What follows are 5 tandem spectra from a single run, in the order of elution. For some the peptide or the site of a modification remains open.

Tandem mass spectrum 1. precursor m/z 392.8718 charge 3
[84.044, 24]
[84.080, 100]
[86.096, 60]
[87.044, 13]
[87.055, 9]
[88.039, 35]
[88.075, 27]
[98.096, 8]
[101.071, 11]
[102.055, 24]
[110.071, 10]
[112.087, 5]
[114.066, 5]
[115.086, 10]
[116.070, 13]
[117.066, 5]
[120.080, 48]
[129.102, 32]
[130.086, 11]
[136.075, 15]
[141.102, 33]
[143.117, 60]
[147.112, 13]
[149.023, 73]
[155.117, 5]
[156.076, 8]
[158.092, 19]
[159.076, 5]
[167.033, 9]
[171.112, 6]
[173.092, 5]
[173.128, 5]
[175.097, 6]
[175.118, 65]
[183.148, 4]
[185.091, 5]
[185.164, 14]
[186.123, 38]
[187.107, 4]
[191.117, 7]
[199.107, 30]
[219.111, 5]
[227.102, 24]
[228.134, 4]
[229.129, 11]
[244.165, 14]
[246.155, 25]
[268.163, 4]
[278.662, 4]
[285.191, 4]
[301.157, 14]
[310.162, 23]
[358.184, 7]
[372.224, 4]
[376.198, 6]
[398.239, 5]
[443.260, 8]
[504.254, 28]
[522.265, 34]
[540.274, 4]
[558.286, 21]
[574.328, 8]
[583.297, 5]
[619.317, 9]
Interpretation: [+57.0215]-KVSADPEFAR
Est. probability: 0.80
Close rivals: K[+57.0215]VSADPEFAR, 0.05
Too few site-determining ions to place the modification firmly.
Fragment ions (best match): 84.044 is immonium E-H2O, 84.080 is immonium K-NH3, 88.039 is immonium D, 102.055 is immonium E, 112.087 is immonium R-NH3, 120.080 is immonium F, 158.092 is y1-NH3, 175.118 is y1, 186.123 is b1, 229.129 is y2-NH3, 246.155 is y2, 268.163 is b2-NH3, 285.191 is b2, 301.157 is y5-H2O++, 310.162 is y5++, 372.224 is b3, 376.198 is y3-NH3, 443.260 is b4, 504.254 is y4-H2O, 522.265 is y4, 540.274 is b5-H2O, 558.286 is b5, 619.317 is y5

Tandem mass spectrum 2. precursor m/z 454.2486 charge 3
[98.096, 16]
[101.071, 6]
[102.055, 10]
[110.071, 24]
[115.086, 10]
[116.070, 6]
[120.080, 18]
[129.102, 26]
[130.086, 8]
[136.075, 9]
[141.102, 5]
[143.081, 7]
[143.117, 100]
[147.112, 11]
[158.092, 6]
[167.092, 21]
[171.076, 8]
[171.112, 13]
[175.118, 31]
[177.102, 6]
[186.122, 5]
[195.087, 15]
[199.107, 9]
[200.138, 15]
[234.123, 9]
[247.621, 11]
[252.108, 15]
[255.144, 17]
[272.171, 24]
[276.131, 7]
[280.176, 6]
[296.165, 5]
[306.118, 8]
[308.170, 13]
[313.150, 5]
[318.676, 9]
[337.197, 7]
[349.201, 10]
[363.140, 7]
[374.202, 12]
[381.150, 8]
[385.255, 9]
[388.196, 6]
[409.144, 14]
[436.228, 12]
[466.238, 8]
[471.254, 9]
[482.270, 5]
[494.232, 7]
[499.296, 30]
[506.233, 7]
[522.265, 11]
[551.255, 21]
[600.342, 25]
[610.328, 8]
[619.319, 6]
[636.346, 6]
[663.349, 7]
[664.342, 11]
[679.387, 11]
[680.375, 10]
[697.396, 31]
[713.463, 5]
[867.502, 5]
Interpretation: [+57.0215]-LEGHGLPTNLPR
Est. probability: 0.85
Modifications: carbamidomethylation on the N-terminus
Backbone bonds with an ion: 9 of 11
Order taken from the database: E2-H4
Fragment ions: 102.055 is immonium E, 110.071 is immonium H, 143.117 is a1, 158.092 is y1-NH3, 167.092 is int(GH-CO), 171.112 is b1, 175.118 is y1, 195.087 is int(GH), 199.107 is int(PT), 247.621 is b4++, 252.108 is int(GHG), 255.144 is y2-NH3, 272.171 is y2, 276.131 is b5++, 308.170 is int(HGL), 313.150 is int(PTN), 349.201 is y6++, 381.150 is int(EGHG), 385.255 is y3, 466.238 is a4, 482.270 is y4-NH3, 494.232 is b4, 499.296 is y4, 551.255 is b5, 600.342 is y5, 636.346 is a6, 664.342 is b6, 679.387 is y6-H2O, 680.375 is y6-NH3, 697.396 is y6, 867.502 is y8

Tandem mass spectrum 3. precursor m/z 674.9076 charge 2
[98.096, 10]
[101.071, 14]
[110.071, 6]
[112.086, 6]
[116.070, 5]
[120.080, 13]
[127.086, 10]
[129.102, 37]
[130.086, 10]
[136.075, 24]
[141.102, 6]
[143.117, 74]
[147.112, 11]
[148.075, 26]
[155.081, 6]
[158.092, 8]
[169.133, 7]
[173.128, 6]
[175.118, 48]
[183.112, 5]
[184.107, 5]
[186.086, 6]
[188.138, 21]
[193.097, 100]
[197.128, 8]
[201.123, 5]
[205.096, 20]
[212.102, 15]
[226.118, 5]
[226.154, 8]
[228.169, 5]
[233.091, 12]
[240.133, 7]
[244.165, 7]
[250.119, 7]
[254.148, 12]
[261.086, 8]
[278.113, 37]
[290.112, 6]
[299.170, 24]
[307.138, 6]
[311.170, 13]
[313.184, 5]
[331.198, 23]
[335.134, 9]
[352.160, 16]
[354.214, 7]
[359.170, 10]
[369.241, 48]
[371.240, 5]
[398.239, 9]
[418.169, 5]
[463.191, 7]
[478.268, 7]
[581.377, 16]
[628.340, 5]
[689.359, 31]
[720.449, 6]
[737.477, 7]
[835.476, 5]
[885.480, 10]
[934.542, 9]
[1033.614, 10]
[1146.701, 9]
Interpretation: [+57.0215]-LQVVDRPLPVR
Est. probability: 0.70
Fragment ions: 101.071 is immonium Q, 112.086 is immonium R-NH3, 143.117 is a1, 158.092 is y1-NH3, 175.118 is y1, 299.170 is b2, 354.214 is y3-NH3, 369.241 is y6++, 371.240 is y3, 398.239 is b3, 581.377 is y5, 720.449 is y6-NH3, 737.477 is y6, 835.476 is y7-NH3, 934.542 is y8-NH3, 1033.614 is y9-NH3

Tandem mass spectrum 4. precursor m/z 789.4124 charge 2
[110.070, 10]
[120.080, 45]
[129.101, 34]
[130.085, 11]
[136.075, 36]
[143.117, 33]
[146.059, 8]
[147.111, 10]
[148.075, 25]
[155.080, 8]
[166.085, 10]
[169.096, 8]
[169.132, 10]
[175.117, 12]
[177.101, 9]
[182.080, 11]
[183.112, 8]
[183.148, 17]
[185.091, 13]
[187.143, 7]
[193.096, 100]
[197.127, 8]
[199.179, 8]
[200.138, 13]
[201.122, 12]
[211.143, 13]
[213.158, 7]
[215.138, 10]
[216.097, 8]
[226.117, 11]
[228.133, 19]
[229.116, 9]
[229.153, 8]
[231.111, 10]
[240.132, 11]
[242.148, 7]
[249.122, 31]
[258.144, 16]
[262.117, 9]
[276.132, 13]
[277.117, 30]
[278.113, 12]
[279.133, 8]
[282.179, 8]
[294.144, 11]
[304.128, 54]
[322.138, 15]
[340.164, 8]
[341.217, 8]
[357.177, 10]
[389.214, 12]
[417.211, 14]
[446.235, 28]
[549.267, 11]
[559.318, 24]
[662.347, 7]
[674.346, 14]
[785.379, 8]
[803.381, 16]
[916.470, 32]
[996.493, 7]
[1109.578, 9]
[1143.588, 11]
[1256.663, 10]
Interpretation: [+57.0215]-YTLNILEDIGGGQK
Est. probability: 0.70
Fragment ions: 129.101 is y1-H2O, 130.085 is y1-NH3, 136.075 is immonium Y, 147.111 is y1, 187.143 is int(TL-CO), 193.096 is a1, 197.127 is int(TL-H2O), 200.138 is int(LN-CO), 201.122 is int(DI-CO), 215.138 is int(TL), 228.133 is int(LN), 229.116 is int(DI), 258.144 is y2-NH3, 294.144 is a2, 304.128 is b2-H2O, 322.138 is b2, 341.217 is int(LNI), 389.214 is y4, 417.211 is b3-H2O, 446.235 is y5, 549.267 is b4, 559.318 is y6, 662.347 is b5, 674.346 is y7, 785.379 is y8-H2O, 803.381 is y8, 916.470 is y9, 1143.588 is y11, 1256.663 is y12

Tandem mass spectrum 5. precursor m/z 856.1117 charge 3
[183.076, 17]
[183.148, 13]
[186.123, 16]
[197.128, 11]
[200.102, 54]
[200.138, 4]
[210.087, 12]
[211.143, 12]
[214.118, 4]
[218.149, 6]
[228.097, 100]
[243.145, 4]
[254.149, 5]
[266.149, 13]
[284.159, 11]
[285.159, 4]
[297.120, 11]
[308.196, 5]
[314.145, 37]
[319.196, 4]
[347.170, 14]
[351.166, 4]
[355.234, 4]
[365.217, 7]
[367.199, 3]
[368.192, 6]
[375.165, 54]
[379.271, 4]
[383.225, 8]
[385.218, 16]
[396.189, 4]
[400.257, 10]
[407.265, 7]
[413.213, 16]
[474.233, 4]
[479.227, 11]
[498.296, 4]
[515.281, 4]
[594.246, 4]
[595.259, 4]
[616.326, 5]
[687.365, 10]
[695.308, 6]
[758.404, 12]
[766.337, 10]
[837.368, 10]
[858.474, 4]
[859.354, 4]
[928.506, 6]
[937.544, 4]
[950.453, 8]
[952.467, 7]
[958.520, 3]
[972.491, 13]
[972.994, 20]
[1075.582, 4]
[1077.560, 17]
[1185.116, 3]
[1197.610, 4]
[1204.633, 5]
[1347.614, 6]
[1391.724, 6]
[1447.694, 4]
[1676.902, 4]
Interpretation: AQNVPLPVSTLVEFVIAATDC[+57.0215]TAK with a sodium ion in place of a proton (+21.982 Da); the site is not settled
Est. probability: 0.90
Fragment ions: 183.076 is b2-NH3, 183.148 is int(PL-CO), 186.123 is int(NV-CO), 197.128 is int(VP), 200.102 is b2, 200.138 is y2-H2O, 211.143 is int(PL), 214.118 is int(NV), 218.149 is y2, 266.149 is int(PVS-H2O), 284.159 is int(PVS), 297.120 is b3-NH3, 308.196 is int(PLP), 314.145 is b3, 319.196 is y3, 355.234 is int(VIAA), 375.165 is y7-NH3++, 385.218 is a4, 396.189 is b4-NH3, 407.265 is int(VPLP), 413.213 is b4, 479.227 is y4, 594.246 is y5, 695.308 is y6, 766.337 is y7, 837.368 is y8, 950.453 is y9, 972.491 is y18++, 972.994 is y18++ M+1, 1077.560 is y20++, 1347.614 is y12

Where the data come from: The digestion used trypsin. Peptides were fragmented with HCD.